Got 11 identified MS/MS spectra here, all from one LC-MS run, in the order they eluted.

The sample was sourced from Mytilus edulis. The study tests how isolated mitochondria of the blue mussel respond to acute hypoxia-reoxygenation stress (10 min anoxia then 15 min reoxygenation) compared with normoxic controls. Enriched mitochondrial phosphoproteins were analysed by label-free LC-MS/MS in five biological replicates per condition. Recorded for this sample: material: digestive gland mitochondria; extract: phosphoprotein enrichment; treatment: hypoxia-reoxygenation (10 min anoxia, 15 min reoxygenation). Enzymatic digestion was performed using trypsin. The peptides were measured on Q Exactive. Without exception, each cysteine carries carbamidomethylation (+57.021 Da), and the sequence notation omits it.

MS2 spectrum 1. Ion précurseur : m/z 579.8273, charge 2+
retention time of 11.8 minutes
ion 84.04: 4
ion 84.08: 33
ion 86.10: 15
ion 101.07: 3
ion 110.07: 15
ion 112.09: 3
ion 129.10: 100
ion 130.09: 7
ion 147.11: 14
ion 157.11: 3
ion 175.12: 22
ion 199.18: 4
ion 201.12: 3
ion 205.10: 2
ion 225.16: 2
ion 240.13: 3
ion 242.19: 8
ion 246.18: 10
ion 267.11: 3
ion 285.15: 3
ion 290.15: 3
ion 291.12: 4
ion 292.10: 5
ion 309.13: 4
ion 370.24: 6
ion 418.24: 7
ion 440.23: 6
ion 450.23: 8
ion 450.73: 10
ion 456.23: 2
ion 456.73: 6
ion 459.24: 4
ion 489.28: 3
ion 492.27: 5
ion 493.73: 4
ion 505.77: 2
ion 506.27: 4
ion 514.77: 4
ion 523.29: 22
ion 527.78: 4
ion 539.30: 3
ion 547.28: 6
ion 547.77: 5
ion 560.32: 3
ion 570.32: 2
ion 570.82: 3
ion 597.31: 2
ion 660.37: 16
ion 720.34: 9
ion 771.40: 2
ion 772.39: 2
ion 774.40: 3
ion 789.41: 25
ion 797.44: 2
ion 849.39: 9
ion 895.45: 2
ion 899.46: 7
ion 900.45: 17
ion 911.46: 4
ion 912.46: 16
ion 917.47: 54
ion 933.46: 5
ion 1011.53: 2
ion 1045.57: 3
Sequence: IKQELEKDR
How sure: firm
Elemental formula: C49H87N15O17; Share of listed intensity explained: 50%; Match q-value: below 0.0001
Peaks accounted for: 175.12: y1, 290.15: y2, 418.24: y3, 547.28: y4, 660.37: y5, 789.41: y6, 917.47: y7, 459.24: y7²⁺, 1045.57: y8, 523.29: y8²⁺, 242.19: b2, 370.24: b3, 157.11: y1-H2O, 771.40: y6-H2O, 899.46: y7-H2O, 900.45: y7-NH3, 450.23: y7-H2O²⁺, 450.73: y7-NH3²⁺, 514.77: y8-NH3²⁺, 225.16: b2-NH3, 570.82: parent-H2O²⁺, 84.04: imm. E-H2O, 84.08: imm. K-NH3, 86.10: imm. L/I, 101.07: imm. Q, 112.09: imm. R-NH3

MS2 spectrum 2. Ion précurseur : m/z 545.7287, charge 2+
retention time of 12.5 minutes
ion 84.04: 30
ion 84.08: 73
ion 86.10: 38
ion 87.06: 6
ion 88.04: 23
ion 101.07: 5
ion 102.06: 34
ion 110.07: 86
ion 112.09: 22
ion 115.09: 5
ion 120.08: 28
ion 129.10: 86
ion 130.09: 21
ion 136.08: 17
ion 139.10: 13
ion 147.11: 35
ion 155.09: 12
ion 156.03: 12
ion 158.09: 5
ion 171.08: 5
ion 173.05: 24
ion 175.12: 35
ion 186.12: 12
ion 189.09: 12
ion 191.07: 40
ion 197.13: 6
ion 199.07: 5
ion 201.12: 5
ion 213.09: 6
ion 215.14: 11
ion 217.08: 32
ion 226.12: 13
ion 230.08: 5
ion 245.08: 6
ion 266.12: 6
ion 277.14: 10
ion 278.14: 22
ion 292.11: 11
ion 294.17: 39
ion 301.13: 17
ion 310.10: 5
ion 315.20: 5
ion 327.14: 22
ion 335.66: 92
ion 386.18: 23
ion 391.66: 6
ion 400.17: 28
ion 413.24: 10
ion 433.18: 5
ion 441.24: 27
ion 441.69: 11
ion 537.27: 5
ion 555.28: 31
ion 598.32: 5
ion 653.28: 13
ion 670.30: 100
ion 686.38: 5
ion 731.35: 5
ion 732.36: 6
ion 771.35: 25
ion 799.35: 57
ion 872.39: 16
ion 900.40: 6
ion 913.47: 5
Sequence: RHFNDETDG
How sure: firm
Elemental formula: C44H63N15O18; Share of listed intensity explained: 63%; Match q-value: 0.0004
Peaks accounted for: 191.07: y2, 292.11: y3, 294.17: b2, 441.24: b3, 555.28: b4, 278.14: b4²⁺, 670.30: b5, 335.66: b5²⁺, 799.35: b6, 400.17: b6²⁺, 900.40: b7, 173.05: y2-H2O, 277.14: b2-NH3, 537.27: b4-H2O, 653.28: b5-NH3, 327.14: b5-NH3²⁺, 391.66: b6-NH3²⁺, 441.69: b7-H2O²⁺, 413.24: a3, 771.35: a6, 189.09: internal TD-CO, 199.07: internal TD-H2O, 217.08: internal TD, 230.08: internal ND, 245.08: internal DE, 84.04: imm. E-H2O, 87.06: imm. N, 88.04: imm. D, 102.06: imm. E, 110.07: imm. H, 112.09: imm. R-NH3, 120.08: imm. F

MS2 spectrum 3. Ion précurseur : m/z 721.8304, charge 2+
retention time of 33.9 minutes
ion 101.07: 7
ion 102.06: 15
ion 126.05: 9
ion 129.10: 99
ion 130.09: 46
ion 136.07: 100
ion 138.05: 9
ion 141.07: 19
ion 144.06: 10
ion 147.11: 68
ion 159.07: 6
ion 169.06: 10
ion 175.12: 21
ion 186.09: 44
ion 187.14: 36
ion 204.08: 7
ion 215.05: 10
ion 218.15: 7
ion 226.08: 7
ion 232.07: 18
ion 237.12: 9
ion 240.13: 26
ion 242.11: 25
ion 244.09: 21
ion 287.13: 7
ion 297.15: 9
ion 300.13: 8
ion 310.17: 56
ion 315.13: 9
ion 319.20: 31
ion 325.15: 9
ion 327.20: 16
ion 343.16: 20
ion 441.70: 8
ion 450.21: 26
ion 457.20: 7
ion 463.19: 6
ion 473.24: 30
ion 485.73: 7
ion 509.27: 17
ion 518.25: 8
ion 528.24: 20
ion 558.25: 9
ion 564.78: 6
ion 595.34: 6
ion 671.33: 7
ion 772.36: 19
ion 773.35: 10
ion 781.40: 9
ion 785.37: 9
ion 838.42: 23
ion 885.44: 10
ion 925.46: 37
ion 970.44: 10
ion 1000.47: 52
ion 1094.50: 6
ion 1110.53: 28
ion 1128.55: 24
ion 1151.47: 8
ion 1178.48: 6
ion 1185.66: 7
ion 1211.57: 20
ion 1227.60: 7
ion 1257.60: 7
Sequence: ACTGQSGGEYITAK
How sure: firm
Elemental formula: C59H95N17O23S; Share of listed intensity explained: 44%; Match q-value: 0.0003; Protein: Receptor protein-tyrosine kinase (MEDL_55070, A0A8S3UNZ7); Position in protein: 292-305; Taxon: Mytilus edulis
Peaks accounted for: 147.11: y1, 218.15: y2, 319.20: y3, 595.34: y5, 781.40: y7, 838.42: y8, 925.46: y9, 1110.53: y11, 232.07: b2, 129.10: y1-H2O, 130.09: y1-NH3, 518.25: y10-H2O²⁺, 204.08: a2, 226.08: internal GGE-H2O, 244.09: internal GGE, 287.13: internal TGQ, 101.07: imm. Q, 102.06: imm. E, 136.07: imm. Y

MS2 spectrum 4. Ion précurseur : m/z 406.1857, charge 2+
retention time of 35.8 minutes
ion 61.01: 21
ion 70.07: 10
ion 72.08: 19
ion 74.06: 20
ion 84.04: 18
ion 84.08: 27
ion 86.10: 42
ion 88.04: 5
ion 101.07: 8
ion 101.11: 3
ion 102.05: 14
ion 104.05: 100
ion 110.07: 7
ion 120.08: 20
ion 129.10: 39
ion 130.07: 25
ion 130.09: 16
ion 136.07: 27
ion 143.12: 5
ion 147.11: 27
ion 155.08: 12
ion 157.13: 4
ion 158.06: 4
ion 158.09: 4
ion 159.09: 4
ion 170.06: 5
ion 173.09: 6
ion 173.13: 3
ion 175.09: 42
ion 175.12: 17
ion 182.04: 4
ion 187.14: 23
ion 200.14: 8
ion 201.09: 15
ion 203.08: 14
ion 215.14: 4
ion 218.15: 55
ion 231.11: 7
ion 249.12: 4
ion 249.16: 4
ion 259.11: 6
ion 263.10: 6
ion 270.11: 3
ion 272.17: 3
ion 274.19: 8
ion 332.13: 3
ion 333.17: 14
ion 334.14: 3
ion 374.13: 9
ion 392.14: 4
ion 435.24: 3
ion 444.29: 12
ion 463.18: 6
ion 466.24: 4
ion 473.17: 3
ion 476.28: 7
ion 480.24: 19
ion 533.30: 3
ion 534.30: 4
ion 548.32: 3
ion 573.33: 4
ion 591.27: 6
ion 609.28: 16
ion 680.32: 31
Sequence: MAEFDAK
How sure: firm
Elemental formula: C35H54N8O12S; Share of listed intensity explained: 60%; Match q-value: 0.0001
Peaks accounted for: 147.11: y1, 218.15: y2, 333.17: y3, 480.24: y4, 609.28: y5, 680.32: y6, 203.08: b2, 332.13: b3, 129.10: y1-H2O, 130.09: y1-NH3, 200.14: y2-H2O, 591.27: y5-H2O, 175.09: a2, 173.09: internal AE-CO, 201.09: internal AE, 263.10: internal FD, 334.14: internal FDA, 374.13: internal EFD-H2O, 392.14: internal EFD, 463.18: internal AEFD, 84.04: imm. E-H2O, 84.08: imm. K-NH3, 88.04: imm. D, 101.11: imm. K, 102.05: imm. E, 104.05: imm. M, 120.08: imm. F

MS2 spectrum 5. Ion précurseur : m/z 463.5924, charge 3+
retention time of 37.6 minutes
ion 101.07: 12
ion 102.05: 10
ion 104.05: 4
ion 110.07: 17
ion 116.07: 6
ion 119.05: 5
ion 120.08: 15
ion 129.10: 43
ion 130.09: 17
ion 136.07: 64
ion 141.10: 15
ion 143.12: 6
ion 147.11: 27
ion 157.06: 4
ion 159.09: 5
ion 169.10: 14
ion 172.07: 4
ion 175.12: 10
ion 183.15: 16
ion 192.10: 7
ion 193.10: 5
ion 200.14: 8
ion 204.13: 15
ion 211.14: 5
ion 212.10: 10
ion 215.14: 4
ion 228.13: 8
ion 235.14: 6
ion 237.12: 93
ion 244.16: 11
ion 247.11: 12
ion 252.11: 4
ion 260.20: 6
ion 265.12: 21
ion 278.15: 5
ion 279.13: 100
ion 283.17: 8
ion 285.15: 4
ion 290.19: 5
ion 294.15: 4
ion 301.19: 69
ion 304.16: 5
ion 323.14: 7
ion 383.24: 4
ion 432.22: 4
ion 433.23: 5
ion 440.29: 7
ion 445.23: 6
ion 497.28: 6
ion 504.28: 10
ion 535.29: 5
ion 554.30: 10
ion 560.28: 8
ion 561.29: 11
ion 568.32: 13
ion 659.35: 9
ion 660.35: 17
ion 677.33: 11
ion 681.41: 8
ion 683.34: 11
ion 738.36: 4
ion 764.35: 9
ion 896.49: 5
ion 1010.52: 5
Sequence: APLPNSQLANHVK
How sure: firm
Elemental formula: C61H101N19O18; Share of listed intensity explained: 22%; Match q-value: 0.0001; Protein: MTX (MEDL_23871, A0A8S3RNG1); Position in protein: 216-228; Taxon: Mytilus edulis
Peaks accounted for: 147.11: y1, 383.24: y3, 497.28: y4, 568.32: y5, 681.41: y6, 896.49: y8, 1010.52: y9, 554.30: y10²⁺, 169.10: b2, 129.10: y1-H2O, 130.09: y1-NH3, 141.10: a2, 101.07: imm. Q, 110.07: imm. H

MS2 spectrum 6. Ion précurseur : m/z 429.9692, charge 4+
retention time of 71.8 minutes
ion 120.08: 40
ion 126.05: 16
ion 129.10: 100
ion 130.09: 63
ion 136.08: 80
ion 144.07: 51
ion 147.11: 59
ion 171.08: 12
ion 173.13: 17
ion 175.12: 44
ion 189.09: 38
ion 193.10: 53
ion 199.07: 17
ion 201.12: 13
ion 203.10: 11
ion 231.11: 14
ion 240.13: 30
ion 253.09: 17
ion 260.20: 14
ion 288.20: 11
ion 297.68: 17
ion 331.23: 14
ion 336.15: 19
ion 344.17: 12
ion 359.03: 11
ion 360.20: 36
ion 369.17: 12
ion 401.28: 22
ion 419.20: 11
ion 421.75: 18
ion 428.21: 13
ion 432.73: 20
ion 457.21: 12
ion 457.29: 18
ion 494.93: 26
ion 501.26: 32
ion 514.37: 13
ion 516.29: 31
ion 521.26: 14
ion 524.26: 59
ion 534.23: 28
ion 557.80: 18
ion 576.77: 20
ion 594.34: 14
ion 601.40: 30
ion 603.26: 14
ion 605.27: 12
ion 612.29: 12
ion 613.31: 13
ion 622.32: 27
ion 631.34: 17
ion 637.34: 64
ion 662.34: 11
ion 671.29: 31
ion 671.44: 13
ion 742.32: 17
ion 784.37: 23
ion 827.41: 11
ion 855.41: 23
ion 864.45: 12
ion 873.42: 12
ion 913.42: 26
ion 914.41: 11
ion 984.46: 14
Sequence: DTEKELHDRFDALK
How sure: firm
Elemental formula: C74H117N21O26; Share of listed intensity explained: 37%; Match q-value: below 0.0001; Protein: Septin (MEDL_22122, A0A8S3RF37); Position in protein: 354-367; Taxon: Mytilus edulis
Peaks accounted for: 147.11: y1, 260.20: y2, 331.23: y3, 864.45: y7, 432.73: y7²⁺, 501.26: y8²⁺, 557.80: y9²⁺, 622.32: y10²⁺, 603.26: b5, 524.26: b13³⁺, 129.10: y1-H2O, 130.09: y1-NH3, 613.31: y10-H2O²⁺, 199.07: b2-H2O, 189.09: a2, 419.20: internal DRF, 534.23: internal DRFD, 120.08: imm. F

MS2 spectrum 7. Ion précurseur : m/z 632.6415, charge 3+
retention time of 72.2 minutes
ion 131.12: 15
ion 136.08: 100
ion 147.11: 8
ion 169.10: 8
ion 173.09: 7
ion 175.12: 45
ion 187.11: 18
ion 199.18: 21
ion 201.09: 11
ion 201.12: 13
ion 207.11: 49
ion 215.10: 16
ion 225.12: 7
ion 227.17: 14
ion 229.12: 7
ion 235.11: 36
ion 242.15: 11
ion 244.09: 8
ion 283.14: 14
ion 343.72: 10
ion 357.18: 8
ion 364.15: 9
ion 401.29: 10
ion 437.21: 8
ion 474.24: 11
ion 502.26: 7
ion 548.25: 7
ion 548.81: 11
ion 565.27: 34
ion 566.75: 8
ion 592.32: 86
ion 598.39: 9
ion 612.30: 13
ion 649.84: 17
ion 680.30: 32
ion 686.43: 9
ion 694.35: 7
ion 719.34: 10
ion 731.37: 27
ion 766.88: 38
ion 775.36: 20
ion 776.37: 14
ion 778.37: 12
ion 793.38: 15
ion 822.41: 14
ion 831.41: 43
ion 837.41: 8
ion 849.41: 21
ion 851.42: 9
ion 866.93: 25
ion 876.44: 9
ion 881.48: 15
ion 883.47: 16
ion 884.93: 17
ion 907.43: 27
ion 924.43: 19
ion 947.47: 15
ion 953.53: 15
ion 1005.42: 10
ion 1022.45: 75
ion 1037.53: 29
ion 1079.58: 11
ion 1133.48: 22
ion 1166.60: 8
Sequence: YAEAYDSPTPDRELLR
How sure: firm
Elemental formula: C83H126N22O29; Share of listed intensity explained: 49%; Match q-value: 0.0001
Peaks accounted for: 175.12: y1, 401.29: y3, 686.43: y5, 343.72: y5²⁺, 548.81: y9²⁺, 592.32: y10²⁺, 649.84: y11²⁺, 731.37: y12²⁺, 766.88: y13²⁺, 831.41: y14²⁺, 866.93: y15²⁺, 235.11: b2, 364.15: b3, 881.48: y7-NH3, 1079.58: y9-NH3, 822.41: y14-H2O²⁺, 207.11: a2, 173.09: internal AE-CO, 199.18: internal LL-CO, 201.09: internal AE, 227.17: internal LL, 136.08: imm. Y

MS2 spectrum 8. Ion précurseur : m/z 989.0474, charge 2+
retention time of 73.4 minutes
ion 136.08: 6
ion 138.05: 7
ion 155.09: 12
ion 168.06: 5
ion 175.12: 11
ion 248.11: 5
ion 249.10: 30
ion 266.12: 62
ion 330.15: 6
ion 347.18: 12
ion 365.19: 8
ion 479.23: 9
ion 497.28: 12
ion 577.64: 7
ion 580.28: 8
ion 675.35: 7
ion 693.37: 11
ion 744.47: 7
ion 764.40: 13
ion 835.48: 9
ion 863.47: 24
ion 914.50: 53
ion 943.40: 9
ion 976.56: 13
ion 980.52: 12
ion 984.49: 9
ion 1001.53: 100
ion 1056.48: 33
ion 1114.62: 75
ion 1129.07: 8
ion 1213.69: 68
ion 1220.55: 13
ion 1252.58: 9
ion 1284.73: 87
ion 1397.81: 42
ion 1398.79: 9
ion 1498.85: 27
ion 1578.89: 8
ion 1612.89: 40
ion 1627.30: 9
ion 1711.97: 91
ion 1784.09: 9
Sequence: HQVNTLAVISPAGQVSSIR
How sure: firm
Elemental formula: C85H145N27O27; Share of listed intensity explained: 83%; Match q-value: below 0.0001; Protein: Galectin (MEDL_52989, A0A8S3UEL1); Position in protein: 127-145; Taxon: Mytilus edulis
Peaks accounted for: 175.12: y1, 914.50: y9, 1001.53: y10, 1114.62: y11, 1213.69: y12, 1284.73: y13, 1397.81: y14, 1498.85: y15, 1612.89: y16, 1711.97: y17, 266.12: b2, 365.19: b3, 479.23: b4, 580.28: b5, 693.37: b6, 764.40: b7, 863.47: b8, 976.56: b9, 984.49: y10-NH3, 248.11: b2-H2O, 249.10: b2-NH3, 347.18: b3-H2O, 675.35: b6-H2O, 835.48: a8, 980.52: parent-NH3²⁺

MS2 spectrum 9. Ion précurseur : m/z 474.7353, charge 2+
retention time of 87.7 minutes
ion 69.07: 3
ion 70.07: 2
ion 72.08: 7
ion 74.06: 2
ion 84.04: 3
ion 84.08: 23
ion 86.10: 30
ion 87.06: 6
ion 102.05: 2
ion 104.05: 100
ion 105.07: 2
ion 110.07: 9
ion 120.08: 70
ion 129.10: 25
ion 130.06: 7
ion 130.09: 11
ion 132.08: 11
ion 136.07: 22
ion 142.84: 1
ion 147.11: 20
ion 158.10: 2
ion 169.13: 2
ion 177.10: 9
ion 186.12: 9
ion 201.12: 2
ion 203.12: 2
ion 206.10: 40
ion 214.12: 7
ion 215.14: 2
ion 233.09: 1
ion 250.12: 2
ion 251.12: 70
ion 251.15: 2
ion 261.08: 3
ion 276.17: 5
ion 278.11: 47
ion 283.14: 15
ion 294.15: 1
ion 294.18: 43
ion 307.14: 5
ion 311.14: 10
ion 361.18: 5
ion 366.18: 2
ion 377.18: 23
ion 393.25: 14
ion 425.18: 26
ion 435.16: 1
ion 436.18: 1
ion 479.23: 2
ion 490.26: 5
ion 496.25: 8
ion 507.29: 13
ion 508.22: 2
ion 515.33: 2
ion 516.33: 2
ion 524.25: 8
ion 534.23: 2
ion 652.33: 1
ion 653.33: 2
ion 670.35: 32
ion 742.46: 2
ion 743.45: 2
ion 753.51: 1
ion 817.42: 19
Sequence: MFYNVFK
How sure: firm
Elemental formula: C47H65N9O10S; Share of listed intensity explained: 79%; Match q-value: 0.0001; Protein: F-ATPase gamma subunit (MEDL_4040, A0A8S3PYB2); Position in protein: 161-167; Taxon: Mytilus edulis
Peaks accounted for: 147.11: y1, 294.18: y2, 393.25: y3, 507.29: y4, 670.35: y5, 817.42: y6, 129.10: y1-H2O, 130.09: y1-NH3, 276.17: y2-H2O, 490.26: y4-NH3, 653.33: y5-NH3, 251.12: a2, 186.12: internal NV-CO, 214.12: internal NV, 250.12: internal YN-CO, 278.11: internal YN, 283.14: internal FY-CO, 311.14: internal FY, 361.18: internal NVF, 377.18: internal YNV, 425.18: internal FYN, 524.25: internal FYNV, 72.08: imm. V, 84.08: imm. K-NH3, 87.06: imm. N, 104.05: imm. M, 120.08: imm. F, 136.07: imm. Y

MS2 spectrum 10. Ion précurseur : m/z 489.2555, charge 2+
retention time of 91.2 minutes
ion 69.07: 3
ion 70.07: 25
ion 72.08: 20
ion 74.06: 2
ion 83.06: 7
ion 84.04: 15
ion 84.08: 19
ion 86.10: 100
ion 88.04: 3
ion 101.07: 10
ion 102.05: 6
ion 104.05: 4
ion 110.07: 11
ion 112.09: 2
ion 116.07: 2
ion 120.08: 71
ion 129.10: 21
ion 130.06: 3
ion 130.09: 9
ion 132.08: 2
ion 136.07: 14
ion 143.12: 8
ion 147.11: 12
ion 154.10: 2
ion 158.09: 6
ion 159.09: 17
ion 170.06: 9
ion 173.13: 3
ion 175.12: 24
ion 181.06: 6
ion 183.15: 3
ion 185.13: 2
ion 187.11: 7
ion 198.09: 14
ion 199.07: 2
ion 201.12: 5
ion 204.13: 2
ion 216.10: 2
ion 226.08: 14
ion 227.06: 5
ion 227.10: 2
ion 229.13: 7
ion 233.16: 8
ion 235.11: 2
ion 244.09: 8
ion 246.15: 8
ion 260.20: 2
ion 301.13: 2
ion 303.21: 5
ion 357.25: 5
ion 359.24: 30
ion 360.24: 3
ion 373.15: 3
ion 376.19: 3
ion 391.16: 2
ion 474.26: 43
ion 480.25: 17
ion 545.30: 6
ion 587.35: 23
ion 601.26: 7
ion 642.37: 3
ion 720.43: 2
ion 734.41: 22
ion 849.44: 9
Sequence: QDFLDIAR
How sure: firm
Elemental formula: C43H68N12O14; Share of listed intensity explained: 61%; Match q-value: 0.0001
Peaks accounted for: 175.12: y1, 246.15: y2, 359.24: y3, 474.26: y4, 587.35: y5, 734.41: y6, 849.44: y7, 244.09: b2, 391.16: b3, 158.09: y1-NH3, 229.13: y2-NH3, 226.08: b2-H2O, 227.06: b2-NH3, 373.15: b3-H2O, 601.26: b5-H2O, 101.07: a1, 216.10: a2, 480.25: parent-H2O²⁺, 185.13: internal IA, 376.19: internal DFL, 84.04: imm. Q-NH3, 86.10: imm. L/I, 88.04: imm. D, 112.09: imm. R-NH3, 120.08: imm. F

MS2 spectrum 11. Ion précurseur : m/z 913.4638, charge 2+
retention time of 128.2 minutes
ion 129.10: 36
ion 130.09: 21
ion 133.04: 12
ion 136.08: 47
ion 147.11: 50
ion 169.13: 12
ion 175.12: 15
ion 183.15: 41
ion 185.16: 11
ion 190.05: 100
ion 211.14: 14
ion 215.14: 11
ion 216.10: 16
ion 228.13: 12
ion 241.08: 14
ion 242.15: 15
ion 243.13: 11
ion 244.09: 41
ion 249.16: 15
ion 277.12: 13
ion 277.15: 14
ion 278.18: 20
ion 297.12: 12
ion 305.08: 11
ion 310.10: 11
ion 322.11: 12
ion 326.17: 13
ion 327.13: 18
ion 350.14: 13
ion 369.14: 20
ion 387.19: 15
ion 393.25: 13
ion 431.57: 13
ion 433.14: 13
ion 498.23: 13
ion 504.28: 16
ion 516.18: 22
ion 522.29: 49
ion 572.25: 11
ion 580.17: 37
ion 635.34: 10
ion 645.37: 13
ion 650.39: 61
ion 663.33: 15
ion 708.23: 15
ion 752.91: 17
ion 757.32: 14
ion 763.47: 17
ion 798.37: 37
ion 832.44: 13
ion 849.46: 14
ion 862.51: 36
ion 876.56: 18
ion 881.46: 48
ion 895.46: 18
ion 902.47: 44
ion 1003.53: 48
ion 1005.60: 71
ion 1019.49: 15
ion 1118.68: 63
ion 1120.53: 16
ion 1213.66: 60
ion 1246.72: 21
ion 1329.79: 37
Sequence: (+42.01)-M(+15.99)DQM(+15.99)QLELLKEFVK
How sure: good
Elemental formula: C80H132N18O26S2; Share of listed intensity explained: 46%; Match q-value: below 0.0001
Peaks accounted for: 147.11: y1, 393.25: y3, 522.29: y4, 650.39: y5, 763.47: y6, 876.56: y7, 1005.60: y8, 1118.68: y9, 190.05: b1, 305.08: b2, 433.14: b3, 580.17: b4, 708.23: b5, 129.10: y1-H2O, 130.09: y1-NH3, 504.28: y4-H2O, 752.91: y12-NH3²⁺, 241.08: b2-CH4SO, 369.14: b3-CH4SO, 516.18: b4-CH4SO, 757.32: b6-CH4SO, 881.46: parent-CH4SO²⁺